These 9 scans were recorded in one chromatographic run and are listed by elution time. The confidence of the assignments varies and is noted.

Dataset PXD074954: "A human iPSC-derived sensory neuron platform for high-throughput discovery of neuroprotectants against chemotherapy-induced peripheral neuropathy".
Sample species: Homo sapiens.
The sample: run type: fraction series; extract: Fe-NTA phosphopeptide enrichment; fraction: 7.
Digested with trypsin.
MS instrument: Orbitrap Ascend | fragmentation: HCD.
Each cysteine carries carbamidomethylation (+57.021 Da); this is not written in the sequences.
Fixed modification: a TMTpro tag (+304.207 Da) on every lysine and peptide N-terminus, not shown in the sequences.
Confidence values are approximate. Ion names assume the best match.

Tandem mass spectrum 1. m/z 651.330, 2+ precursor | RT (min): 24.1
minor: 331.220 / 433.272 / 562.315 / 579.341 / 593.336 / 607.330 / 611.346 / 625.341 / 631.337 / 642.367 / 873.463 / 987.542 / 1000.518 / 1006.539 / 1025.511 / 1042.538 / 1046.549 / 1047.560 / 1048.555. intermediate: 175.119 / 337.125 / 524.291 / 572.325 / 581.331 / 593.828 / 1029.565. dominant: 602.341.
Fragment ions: 175.12 y1 | 331.22 y2 | 433.27 b1 | 562.32 b2 | 642.37 y5-H3PO4 | 631.34 b3-H3PO4 | 873.46 b5-H3PO4 | 1029.57 b6-H3PO4 | 602.34 p-H3PO4++
Peptide: QES[Phospho]LERR
Est. probability: 0.99
Elemental formula: C44[13C]7H90N15[15N]2O20P; Bond coverage: 4 of 6; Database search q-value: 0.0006; Order not fixed by the main ion series: S3-E5

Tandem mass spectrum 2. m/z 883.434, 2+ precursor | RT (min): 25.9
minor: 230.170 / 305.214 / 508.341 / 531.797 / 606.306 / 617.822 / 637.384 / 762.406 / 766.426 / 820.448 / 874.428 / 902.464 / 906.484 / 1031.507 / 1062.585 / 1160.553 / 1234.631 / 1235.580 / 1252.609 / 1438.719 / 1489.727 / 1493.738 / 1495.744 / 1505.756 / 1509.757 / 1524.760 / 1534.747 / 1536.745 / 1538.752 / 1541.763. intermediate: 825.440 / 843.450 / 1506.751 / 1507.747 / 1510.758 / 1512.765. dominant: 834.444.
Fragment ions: 508.34 y2 | 637.38 y3 | 766.43 y4 | 1160.55 y7 | 606.31 b3 | 762.41 b4 | 906.48 y6-H3PO4 | 1062.59 y7-H3PO4 | 531.80 y7-H3PO4++ | 1234.63 y9-H3PO4 | 617.82 y9-H3PO4++ | 902.46 b6-H3PO4 | 1031.51 b7-H3PO4 | 834.44 p-H3PO4++ | 874.43 p-H2O++ | 305.21 cleaved tag
Peptide: EGDRAS[Phospho]EEGK
Est. probability: 0.99
Elemental formula: C57[13C]14H119N16[15N]4O29P; Bond coverage: 5 of 9; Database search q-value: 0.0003; Order not fixed by the main ion series: E1-D3, A5-S6, G9-K10

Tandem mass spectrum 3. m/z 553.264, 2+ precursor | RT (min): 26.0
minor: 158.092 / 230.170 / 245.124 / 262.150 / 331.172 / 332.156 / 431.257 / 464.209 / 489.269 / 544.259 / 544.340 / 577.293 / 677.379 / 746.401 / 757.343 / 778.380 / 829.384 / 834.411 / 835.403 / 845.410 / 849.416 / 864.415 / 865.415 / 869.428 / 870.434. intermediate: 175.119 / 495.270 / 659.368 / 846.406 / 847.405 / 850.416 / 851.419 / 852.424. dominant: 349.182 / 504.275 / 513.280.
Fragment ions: 175.12 y1 | 262.15 y2 | 349.18 y3 | 464.21 y4 | 577.29 y5 | 757.34 b4 | 158.09 y1-NH3 | 245.12 y2-NH3 | 331.17 y3-H2O | 332.16 y3-NH3 | 431.26 b2-H3PO4 | 544.34 b3-H3PO4 | 659.37 b4-H3PO4 | 746.40 b5-H3PO4 | 504.28 p-H3PO4++ | 544.26 p-H2O++
Peptide: GS[Phospho]LDSSR
Est. probability: 0.99
Elemental formula: C35[13C]7H74N11[15N]2O19P; Bond coverage: 5 of 6; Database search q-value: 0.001; Order not fixed by the main ion series: G1-S2

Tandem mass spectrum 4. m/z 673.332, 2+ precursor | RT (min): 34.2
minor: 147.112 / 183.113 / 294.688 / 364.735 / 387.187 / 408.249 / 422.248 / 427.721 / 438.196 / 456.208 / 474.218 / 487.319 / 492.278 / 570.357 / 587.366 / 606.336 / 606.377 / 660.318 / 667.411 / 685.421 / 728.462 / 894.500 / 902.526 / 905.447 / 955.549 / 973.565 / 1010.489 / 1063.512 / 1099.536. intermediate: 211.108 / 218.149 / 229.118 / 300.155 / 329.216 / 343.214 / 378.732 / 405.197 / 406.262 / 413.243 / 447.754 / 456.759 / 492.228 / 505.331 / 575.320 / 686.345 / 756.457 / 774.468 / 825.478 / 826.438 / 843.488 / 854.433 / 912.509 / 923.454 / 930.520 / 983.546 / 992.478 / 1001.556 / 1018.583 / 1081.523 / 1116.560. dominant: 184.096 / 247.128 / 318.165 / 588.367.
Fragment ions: 247.13 y2 | 660.32 y6 | 505.33 b2 | 686.35 b3 | 1099.54 b7 | 229.12 y2-H2O | 487.32 b2-H2O | 588.37 b3-H3PO4 | 1001.56 b7-H3PO4 | 1081.52 b7-H2O
Peptide: IST[Phospho]EINGDI
Est. probability: 0.80
Not ruled out: IS[Phospho]TEINGDI (confidence 0.05)
The fragments leave the site open.

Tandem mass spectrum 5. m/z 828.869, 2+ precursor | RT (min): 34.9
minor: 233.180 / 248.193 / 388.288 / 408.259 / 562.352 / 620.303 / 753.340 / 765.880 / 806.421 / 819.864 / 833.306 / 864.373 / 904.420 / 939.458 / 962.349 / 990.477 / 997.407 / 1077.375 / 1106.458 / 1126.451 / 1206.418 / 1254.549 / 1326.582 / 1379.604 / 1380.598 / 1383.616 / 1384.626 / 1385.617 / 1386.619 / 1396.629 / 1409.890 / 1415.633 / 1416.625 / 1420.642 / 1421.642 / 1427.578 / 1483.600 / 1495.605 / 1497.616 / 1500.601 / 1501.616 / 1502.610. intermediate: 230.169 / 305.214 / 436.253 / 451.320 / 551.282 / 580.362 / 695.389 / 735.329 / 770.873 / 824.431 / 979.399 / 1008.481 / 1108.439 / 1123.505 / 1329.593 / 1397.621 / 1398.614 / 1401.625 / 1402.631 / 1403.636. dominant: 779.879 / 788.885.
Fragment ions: 451.32 y1 | 580.36 y2 | 695.39 y3 | 824.43 y4 | 939.46 y5 | 1106.46 y6 | 436.25 b1 | 551.28 b2 | 833.31 b4 | 962.35 b5 | 1077.38 b6 | 1206.42 b7 | 562.35 y2-H2O | 806.42 y4-H2O | 1008.48 y6-H3PO4 | 1123.51 y7-H3PO4 | 620.30 b3-H3PO4 | 735.33 b4-H3PO4 | 864.37 b5-H3PO4 | 979.40 b6-H3PO4 | 1108.44 b7-H3PO4 | 408.26 a1 | 779.88 p-H3PO4++ | 819.86 p-H2O++ | 305.21 cleaved tag
Peptide: MDS[Phospho]DEDEK
Est. probability: 0.99
Elemental formula: C52[13C]14H108N11[15N]4O29PS; Bond coverage: 7 of 7; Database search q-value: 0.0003; Order not fixed by the main ion series: none

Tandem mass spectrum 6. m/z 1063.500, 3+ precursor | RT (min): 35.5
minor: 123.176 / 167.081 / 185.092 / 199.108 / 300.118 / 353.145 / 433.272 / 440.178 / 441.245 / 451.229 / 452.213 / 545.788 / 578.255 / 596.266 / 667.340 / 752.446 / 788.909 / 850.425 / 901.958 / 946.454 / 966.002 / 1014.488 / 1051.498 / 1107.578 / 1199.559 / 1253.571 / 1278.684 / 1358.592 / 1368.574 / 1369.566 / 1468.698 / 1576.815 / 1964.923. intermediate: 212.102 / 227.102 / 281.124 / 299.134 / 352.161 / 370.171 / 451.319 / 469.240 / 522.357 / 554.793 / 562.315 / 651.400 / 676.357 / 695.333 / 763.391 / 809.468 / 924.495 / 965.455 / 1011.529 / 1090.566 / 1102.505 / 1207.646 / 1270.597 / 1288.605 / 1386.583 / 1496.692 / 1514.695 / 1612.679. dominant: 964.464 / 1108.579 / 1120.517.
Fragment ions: 451.32 y1 | 522.36 y2 | 651.40 y3 | 752.45 y4 | 809.47 y5 | 924.50 y6 | 1011.53 y7 | 1108.58 y8 | 554.79 y8++ | 1207.65 y9 | 1278.68 y10 | 1576.82 y13 | 788.91 y13++ | 901.96 y15++ | 433.27 b1 | 562.32 b2 | 676.36 b3 | 763.39 b4 | 850.43 b5 | 964.46 b6 | 1051.50 b7 | 1386.58 b10 | 1612.68 b12 | 1090.57 y8-H2O | 545.79 y8-H2O++ | 946.45 b6-H2O | 1120.52 b8-H3PO4 | 1288.61 b10-H3PO4 | 1368.57 b10-H2O | 1369.57 b10-NH3 | 1514.70 b12-H3PO4 | 1358.59 a10 | 167.08 int PS-H2O | 185.09 int PS | 199.11 int PE-CO | 212.10 int PN | 227.10 int PE | 281.12 int PNS-H2O | 299.13 int PNS | 300.12 int PSD | 370.17 int PNSA | 469.24 int PNSAV | 596.27 int PEPNSA
Peptide: QENSSNSS[Phospho]PAPEPNSAVPSDGTEAK
Est. probability: 0.98
Elemental formula: C116[13C]14H209N32[15N]4O54P; Bond coverage: 19 of 24; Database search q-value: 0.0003; Order not fixed by the main ion series: S8-A10, P11-E12, P13-S15

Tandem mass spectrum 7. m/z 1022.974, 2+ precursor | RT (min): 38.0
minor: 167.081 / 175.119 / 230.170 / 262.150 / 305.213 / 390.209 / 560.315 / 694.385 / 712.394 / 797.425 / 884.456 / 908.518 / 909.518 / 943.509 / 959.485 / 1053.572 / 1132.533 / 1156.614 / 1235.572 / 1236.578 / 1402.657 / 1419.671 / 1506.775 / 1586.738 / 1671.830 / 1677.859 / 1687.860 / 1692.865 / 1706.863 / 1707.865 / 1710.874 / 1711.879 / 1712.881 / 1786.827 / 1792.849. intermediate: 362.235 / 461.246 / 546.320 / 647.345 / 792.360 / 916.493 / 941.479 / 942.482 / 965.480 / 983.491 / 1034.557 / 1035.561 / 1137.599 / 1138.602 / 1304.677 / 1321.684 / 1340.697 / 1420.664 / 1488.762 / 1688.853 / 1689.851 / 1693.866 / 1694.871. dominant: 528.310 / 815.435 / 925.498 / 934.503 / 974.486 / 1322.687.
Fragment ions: 175.12 y1 | 262.15 y2 | 390.21 y3 | 461.25 y4 | 560.32 y5 | 647.35 y6 | 815.44 y8 | 1235.57 y12 | 1419.67 y14 | 362.24 b1 | 797.43 y8-H2O | 884.46 y9-H3PO4 | 941.48 y10-H3PO4 | 1137.60 y12-H3PO4 | 1321.68 y14-H3PO4 | 528.31 b3-H3PO4 | 712.39 b5-H3PO4 | 792.36 b5-H2O | 908.52 b7-H3PO4 | 1132.53 b9-H3PO4 | 305.21 cleaved tag | 909.52 b7-H3PO4 13C
Peptide: GPS[Phospho]PSPVGS[Phospho]PASVAQSR
Est. probability: 0.98
Elemental formula: C74[13C]7H136N22[15N]2O33P2; Bond coverage: 10 of 16; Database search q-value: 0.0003; Order not fixed by the main ion series: P2-S3, P4-S5, P6-S9, P10-A11

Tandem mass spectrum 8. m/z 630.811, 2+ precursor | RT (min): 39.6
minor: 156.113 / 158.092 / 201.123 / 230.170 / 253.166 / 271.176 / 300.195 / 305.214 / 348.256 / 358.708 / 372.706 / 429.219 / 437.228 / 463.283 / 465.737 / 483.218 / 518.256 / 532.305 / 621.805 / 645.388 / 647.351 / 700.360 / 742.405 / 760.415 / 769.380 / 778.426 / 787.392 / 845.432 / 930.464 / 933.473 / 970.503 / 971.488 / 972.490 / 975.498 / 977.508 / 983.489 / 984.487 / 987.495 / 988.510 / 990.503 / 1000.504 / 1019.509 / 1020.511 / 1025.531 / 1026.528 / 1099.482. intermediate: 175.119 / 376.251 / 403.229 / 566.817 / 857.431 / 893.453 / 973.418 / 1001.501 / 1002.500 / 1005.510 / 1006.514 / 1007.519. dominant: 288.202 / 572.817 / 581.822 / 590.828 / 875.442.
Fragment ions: 175.12 y1 | 288.20 y2 | 403.23 y3 | 518.26 y4 | 376.25 b1 | 463.28 b2 | 973.42 b6 | 158.09 y1-NH3 | 271.18 y2-NH3 | 700.36 y6-H3PO4 | 787.39 y7-H3PO4 | 532.31 b3-H3PO4 | 645.39 b4-H3PO4 | 760.42 b5-H3PO4 | 875.44 b6-H3PO4 | 348.26 a1 | 581.82 p-H3PO4++ | 621.81 p-H2O++ | 305.21 cleaved tag
Peptide: ASS[Phospho]LDDLR
Est. probability: 0.98
Elemental formula: C43[13C]7H87N12[15N]2O21P; Bond coverage: 6 of 7; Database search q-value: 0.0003; Order not fixed by the main ion series: S3-L4

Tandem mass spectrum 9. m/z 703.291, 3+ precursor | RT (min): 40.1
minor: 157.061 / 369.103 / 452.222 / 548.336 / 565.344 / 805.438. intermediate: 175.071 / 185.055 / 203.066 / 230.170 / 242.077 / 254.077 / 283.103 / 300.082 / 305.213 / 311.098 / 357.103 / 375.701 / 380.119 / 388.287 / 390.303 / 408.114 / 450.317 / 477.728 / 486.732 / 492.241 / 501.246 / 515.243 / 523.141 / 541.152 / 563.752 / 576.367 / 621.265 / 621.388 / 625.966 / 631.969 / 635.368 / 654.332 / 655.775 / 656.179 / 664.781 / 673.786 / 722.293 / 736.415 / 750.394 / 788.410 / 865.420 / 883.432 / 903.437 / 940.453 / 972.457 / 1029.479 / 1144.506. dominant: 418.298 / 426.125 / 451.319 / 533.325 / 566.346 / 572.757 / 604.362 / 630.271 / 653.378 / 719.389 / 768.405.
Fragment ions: 451.32 y1 | 566.35 y2 | 653.38 y3 | 768.41 y4 | 883.43 y5 | 940.45 y6 | 418.30 b1 | 533.33 b2 | 604.36 b3 | 719.39 b4 | 548.34 y2-H2O | 635.37 y3-H2O | 750.39 y4-H2O | 375.70 y4-H2O++ | 865.42 y5-H2O | 788.41 b5-H3PO4 | 903.44 b6-H3PO4 | 390.30 a1 | 576.37 a3 | 175.07 int DS-CO | 185.06 int DS-H2O | 203.07 int DS | 305.21 cleaved tag
Peptide: LDADS[Phospho]DS[Phospho]GDDSDK
Est. probability: 0.99
Elemental formula: C66[13C]14H130N16[15N]4O41P2; Bond coverage: 10 of 12; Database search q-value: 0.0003; Order not fixed by the main ion series: S5-S7